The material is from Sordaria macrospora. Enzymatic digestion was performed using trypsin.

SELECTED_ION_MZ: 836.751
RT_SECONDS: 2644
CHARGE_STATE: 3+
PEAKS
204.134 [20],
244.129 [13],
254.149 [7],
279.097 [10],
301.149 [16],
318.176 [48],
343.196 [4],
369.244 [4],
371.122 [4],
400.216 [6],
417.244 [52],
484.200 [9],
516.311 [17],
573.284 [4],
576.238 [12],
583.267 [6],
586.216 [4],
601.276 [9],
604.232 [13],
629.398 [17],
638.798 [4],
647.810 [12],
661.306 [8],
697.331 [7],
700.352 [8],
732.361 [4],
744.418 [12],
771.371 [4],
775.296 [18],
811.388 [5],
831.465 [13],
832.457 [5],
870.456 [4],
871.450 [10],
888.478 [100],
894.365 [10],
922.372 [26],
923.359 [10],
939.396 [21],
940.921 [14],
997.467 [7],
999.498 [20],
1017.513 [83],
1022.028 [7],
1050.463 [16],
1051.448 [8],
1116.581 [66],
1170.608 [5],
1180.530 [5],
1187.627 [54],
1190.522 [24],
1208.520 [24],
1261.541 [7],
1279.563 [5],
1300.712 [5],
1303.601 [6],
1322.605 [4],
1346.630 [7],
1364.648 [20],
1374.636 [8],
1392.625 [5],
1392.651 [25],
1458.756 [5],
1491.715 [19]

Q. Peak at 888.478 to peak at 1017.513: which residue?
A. The spacing comes out at 129.035. That corresponds to glutamate (E), residue mass 129.043.

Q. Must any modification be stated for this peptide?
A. No.

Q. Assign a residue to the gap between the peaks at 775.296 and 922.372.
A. Observed difference: 147.076. Matching residue: phenylalanine (F). Residue mass: 147.068.

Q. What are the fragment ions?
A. {"y2 +GK": 204.13, "y3 +N": 318.18, "y4 +V": 417.24, "y5 +V": 516.31, "y6 +L": 629.40, "y7 +D": 744.42, "y8 +S": 831.47, "y9 +G": 888.48, "y10 +E": 1017.51, "y11 +V": 1116.58, "y12 +A": 1187.63, "y13 +I": 1300.71, "y15 +GT": 1458.76, "b2 +YD": 279.10, "b5 +STH": 604.23, "b7 +GN": 775.30, "b8 +F": 922.37, "b9 +K": 1050.46, "b11 +GT": 1208.52, "b12^2+ +I": 661.31, "b13 +A": 1392.65, "b14 +V": 1491.72, "y3-17": 301.15, "y4-17": 400.22, "y9-18": 870.46, "y9-17": 871.45, "y10-18": 999.50, "y12-17": 1170.61, "b5-18": 586.22, "b11-18": 1190.52, "b12-18": 1303.60, "b13-18": 1374.64, "a5": 576.24, "a8": 894.37, "a11": 1180.53, "a13": 1364.65, "GTIA internal": 343.20}

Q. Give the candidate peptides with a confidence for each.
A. YDSTHGNFKGTIAVEGSDLVVNGK
Certainty: very strong
Other contenders: n/a

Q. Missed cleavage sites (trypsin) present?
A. Number missed: 1, directly after K9.

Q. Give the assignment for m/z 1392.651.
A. The signal at m/z 1392.651 is annotated b13: the first 13 residues (YDSTHGNFKGTIA), charge 1+.

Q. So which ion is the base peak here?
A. The annotation at m/z 888.478 is y9, which stands for the last 9 residues (GSDLVVNGK), charge 1+.

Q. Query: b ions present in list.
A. b2, b5, b7, b8, b9, b11, b12, b13 and b14.